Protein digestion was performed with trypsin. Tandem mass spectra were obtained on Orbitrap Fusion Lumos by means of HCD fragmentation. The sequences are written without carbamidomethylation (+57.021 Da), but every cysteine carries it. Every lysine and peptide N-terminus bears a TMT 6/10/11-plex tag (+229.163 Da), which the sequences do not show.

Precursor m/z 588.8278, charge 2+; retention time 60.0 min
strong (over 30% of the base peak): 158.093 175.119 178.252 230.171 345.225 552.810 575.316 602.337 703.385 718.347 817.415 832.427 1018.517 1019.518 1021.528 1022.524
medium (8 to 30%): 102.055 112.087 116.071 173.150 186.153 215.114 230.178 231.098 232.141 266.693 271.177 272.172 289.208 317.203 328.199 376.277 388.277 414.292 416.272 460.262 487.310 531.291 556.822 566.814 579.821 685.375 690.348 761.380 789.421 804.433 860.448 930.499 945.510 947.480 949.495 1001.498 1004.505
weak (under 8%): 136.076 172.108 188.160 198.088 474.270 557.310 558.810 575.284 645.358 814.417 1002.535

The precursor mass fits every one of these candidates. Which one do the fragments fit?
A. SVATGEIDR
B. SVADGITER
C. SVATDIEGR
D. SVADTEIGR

Choice D, SVADTEIGR. b and y ions that find a matching peak: 8 for A, 10 for B, 12 for C and 16 for D.

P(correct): 0.99
Ion assignments: {"y(5)": 575.316, "b(4)": 602.337, "y(1)": 175.119, "tag ion": 230.171, "b(6)": 832.427, "y(3)": 345.225, "y(1)-NH3": 158.093, "b(5)": 703.385, "y(8)": 860.448, "y(7)": 761.380, "b(1)": 317.203, "a(6)": 804.433, "y(2)-NH3": 215.114, "b(3)": 487.310, "b(2)": 416.272, "y(6)": 690.348, "Imm-E": 102.055, "a(2)": 388.277, "y(2)": 232.141, "int. TE": 231.098, "a(1)": 289.208, "precursor-H2O²⁺": 579.821, "y(3)-NH3": 328.199, "b(5)-H2O": 685.375, "Imm-R-NH3": 112.087, "b(7)": 945.510, "y(5)-H2O": 557.310, "b(6)-H2O": 814.417, "b(8)": 1002.535, "y(4)": 474.270}